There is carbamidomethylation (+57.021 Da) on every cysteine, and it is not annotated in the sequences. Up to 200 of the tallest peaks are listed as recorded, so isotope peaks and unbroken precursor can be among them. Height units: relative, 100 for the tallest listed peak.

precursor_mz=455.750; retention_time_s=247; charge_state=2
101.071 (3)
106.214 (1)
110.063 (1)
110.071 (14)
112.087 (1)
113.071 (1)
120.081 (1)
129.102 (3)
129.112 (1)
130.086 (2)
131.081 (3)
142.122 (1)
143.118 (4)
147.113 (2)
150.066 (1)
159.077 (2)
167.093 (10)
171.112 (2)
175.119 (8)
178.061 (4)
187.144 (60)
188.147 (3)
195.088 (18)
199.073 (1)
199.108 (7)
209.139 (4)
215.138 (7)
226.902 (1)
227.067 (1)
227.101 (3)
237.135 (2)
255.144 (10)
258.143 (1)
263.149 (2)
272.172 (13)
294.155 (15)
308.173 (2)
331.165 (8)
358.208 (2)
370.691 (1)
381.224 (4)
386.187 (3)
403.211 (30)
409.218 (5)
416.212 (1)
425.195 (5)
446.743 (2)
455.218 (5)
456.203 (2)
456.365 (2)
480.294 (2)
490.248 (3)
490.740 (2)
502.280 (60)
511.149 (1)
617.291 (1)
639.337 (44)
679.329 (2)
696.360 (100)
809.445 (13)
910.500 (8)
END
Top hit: TLGHVMPR
Assignment confidence: very strong, 99%
Not ruled out: none found
Calculated mass: 909.4855 Da; Matched intensity: 76%; Cleavages seen: 6 of 7; Residues whose order the peaks leave open: G3-H4
Fragment assignments: y1 (175.119), y2 (272.172), y3 (403.211), y4 (502.280), y6 (696.360), y7 (809.445), b2 (215.138), b4 (409.218), y2-NH3 (255.144), y3-NH3 (386.187), y6-NH3 (679.329), a2 (187.144), a4 (381.224), precursor-H2O²⁺ (446.743), internal LG-CO (143.118), internal GH-CO (167.093), internal LG (171.112), internal GH (195.088), internal HV-CO (209.139), internal HV (237.135), internal GHV (294.155), internal LGH (308.173), internal GHVM (425.195), H immonium (110.071), R-NH3 immonium (112.087), R immonium (129.112), a2 13C (188.147)

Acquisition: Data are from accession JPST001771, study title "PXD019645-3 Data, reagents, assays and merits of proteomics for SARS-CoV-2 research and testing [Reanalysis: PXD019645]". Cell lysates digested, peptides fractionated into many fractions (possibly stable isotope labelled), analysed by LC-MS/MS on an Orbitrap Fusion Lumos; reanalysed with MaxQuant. Sample details: material: cells. Proteins were cut into peptides with trypsin. The mass spectrometer used for acquisition was Orbitrap Fusion Lumos.